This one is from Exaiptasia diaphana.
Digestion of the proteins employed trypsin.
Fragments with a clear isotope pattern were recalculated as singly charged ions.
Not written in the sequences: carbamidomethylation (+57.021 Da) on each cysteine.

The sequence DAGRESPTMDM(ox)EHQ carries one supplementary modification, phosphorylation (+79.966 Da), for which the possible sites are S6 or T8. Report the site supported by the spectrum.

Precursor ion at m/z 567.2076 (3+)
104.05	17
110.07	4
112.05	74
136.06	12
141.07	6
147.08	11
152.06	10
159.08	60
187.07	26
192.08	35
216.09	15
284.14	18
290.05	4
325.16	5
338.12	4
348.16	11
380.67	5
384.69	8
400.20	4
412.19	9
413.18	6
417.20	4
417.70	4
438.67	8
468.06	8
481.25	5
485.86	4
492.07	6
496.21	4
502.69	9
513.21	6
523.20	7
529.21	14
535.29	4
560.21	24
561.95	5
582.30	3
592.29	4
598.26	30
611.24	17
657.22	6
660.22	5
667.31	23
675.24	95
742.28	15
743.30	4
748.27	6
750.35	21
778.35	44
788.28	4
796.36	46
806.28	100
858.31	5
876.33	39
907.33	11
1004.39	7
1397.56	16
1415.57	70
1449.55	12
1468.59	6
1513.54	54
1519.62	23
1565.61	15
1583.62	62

site: S6 | peptide: DAGRES(ph)PTMDM(ox)EHQ. The site that agrees with y8 2+ at 502.69, y7 at 907.33 and y8 at 1004.39 is S6 and not T8.

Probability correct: 99%
Annotation: 104.05 imm(M), 110.07 imm(H), 147.08 y1, 159.08 a2, 187.07 b2, 284.14 y2, 338.12 y5 2+, 348.16 b7-H3PO4 2+, 400.20 b4, 413.18 y3, 438.67 b8-H2O 2+, 502.69 y8 2+, 560.21 y4, 598.26 b6-H3PO4, 611.24 y5-CH4SO, 657.22 y5-H2O, 675.24 y5, 742.28 y6-CH4SO, 748.27 y12-H2O 2+, 788.28 y6-H2O, 796.36 b8-H3PO4, 806.28 y6, 876.33 b8-H2O, 907.33 y7, 1004.39 y8, 1415.57 y12-H3PO4, 1449.55 y12-CH4SO, 1513.54 y12